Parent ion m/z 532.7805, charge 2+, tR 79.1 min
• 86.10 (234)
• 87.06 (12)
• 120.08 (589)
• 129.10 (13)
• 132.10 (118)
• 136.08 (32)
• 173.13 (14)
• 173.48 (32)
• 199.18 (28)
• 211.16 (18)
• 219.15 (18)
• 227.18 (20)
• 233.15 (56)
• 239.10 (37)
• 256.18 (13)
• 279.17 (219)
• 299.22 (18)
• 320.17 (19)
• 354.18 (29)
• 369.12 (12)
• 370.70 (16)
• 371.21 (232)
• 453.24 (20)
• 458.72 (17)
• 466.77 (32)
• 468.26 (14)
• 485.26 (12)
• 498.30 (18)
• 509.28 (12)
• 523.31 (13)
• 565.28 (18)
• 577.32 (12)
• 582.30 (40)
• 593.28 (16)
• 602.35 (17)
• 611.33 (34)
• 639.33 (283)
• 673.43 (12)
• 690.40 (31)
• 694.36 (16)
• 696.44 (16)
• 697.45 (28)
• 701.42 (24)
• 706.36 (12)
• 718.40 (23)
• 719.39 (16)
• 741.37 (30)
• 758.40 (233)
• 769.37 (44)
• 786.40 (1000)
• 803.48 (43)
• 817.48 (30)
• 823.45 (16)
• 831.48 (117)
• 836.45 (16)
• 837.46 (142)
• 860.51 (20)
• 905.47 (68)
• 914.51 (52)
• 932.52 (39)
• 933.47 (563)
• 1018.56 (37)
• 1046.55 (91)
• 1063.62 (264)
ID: RVDPNGFFL, secure
PTMs: none
Formula: C50H73N13O13
Precursor mass error: +1.3 ppm
Matched intensity: 71%
Protein: 1-phosphatidylinositol 4,5-bisphosphate phosphodiesterase beta-3 (PLCB3, Q01970)
Residues: 44-52
Neutral mass: 1063.546 Da
Order taken from the database: R1-V2
Fragment matches: 132.10 [y1]; 279.17 [y2]; 694.36 [y6]; 256.18 [b2]; 371.21 [b3]; 468.26 [b4]; 582.30 [b5]; 639.33 [b6]; 320.17 [b6++]; 786.40 [b7]; 933.47 [b8]; 354.18 [b3-NH3]; 769.37 [b7-NH3]; 458.72 [b8-NH3++]; 611.33 [a6]; 758.40 [a7]; 905.47 [a8]; 86.10 [immonium L/I]; 87.06 [immonium N]; 120.08 [immonium F]
Probably co-isolated: FVDRSLLTL, charge 2, m/z 532.31; its peaks: 233.15 [y2]; 718.40 [b6]; 817.48 [y7]; 831.48 [b7]; 932.52 [b8]

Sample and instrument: The sample under study is from Homo sapiens. Protease: none. Instrument for these spectra: Orbitrap Fusion.